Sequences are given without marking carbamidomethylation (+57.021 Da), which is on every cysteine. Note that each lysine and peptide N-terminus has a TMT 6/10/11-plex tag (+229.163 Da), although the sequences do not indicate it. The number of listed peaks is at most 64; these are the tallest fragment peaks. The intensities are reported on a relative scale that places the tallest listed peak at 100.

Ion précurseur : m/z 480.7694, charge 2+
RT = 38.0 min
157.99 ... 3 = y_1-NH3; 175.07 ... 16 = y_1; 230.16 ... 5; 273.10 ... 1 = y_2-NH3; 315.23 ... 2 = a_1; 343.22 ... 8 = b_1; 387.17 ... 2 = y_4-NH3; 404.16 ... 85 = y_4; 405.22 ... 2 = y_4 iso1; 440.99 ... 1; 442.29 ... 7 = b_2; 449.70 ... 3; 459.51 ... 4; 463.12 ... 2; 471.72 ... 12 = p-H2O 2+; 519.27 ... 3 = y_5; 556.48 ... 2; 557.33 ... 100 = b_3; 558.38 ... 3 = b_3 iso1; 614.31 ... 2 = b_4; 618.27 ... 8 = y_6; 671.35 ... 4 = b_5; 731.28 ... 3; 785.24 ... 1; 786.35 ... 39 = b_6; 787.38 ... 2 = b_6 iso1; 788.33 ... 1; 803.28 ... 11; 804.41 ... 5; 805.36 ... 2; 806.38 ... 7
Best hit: LVN(+0.98)GGDR
Conf.: high, 99%
Modified residues: deamidation on N3
Precursor error: +0.4 ppm
Bond coverage: 6 of 6
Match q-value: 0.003
Species: Homo sapiens
Observed mass: 959.524 Da
Residues the ladder does not order: none

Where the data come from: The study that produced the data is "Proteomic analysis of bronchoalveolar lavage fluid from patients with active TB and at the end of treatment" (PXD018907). The sample was prepared from Homo sapiens. Conditions of this sample: material: bronchoalveolar lavage fluid supernatant; mixed groups: active TB pretreatment and end of treatment in one TMT set; extract: albumin and IgG depleted, C18 StageTip fractionated peptides; fraction: fraction 1. The sample was digested using trypsin. Acquisition details: instrument Orbitrap Fusion Lumos, fragmentation CID. Expect fragment mass errors of up to 0.5 m/z.